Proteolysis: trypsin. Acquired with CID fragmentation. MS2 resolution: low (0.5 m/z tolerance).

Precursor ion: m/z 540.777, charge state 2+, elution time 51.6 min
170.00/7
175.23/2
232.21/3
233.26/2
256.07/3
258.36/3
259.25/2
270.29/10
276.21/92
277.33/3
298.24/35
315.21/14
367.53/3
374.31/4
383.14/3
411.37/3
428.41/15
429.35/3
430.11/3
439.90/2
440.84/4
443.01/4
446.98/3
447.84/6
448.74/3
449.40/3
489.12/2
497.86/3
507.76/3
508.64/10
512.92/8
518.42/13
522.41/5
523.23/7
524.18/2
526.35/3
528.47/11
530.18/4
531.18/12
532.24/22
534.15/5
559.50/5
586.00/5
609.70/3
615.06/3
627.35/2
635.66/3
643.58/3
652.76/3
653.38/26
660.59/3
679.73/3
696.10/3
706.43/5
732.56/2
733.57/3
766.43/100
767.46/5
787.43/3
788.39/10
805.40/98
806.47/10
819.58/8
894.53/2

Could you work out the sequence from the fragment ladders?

The precursor appears at m/z 540.777 with charge 2+; its neutral mass is 1079.539 Da.

y ladder (C-terminus first), start = water + proton (19.018):
y1 175.23: +156.21 = R
y2 276.21: +100.98 = T
y 653.38: +377.17 = a gap of unknown composition
y 766.43: +113.05 = L/I
y 894.53: +128.10 = K/Q
Gap between the last y ion and the whole peptide (MH+): 186.02 = W

b series from the N-terminal end, starting value H+ (1.007):
b2 315.21: +314.20 = tentatively K/Q + W, order unknown
b3 428.41: +113.20 = L/I
b 805.40: +376.99 = a gap of unknown composition
Between the last b ion and the whole peptide (MH+ - H2O): 257.14 = tentatively A + W, or E + K/Q, or R + T, order unknown

Partial sequence: W(K/Q)L<376.99>TR. Read L as L or I.

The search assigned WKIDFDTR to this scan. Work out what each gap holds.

DFD accounts for the 376.99 gap (calc. 377.122).
Peptide mass: 1079.540 Da (calculated).

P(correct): 95%
What each peak is: 175.23 is y1, 276.21 is y2, 298.24 is b2-NH3, 315.21 is b2, 374.31 is y3-NH3, 411.37 is b3-NH3, 428.41 is b3, 429.35 is b3 13C, 526.35 is b4-NH3, 653.38 is y5, 766.43 is y6, 767.46 is y6 13C, 787.43 is b6-H2O, 788.39 is b6-NH3, 805.40 is b6, 806.47 is b6 13C, 894.53 is y7